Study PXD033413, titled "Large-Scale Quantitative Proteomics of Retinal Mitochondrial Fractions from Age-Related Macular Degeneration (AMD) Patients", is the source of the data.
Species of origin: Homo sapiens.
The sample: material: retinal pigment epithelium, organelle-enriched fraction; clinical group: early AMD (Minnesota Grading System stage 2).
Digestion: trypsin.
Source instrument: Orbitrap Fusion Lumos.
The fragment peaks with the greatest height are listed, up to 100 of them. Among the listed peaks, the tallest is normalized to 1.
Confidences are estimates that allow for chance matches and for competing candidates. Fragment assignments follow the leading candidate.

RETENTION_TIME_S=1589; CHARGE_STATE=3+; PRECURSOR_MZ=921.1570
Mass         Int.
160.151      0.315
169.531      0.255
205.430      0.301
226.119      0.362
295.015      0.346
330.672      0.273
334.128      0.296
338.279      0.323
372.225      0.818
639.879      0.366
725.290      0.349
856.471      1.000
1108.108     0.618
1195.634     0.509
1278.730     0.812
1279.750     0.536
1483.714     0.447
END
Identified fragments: 372.225 [y3], 1278.730 [y11], 1108.108 [y19^2], 1195.634 [b21^2], 1483.714 [b13], 639.879 [y11^2], 226.119 [int. PQ]
Top hit: DDSTKPKPEEEVKPVKEPDIKPQK
Match probability: 0.60
Measured neutral mass: 2760.449 Da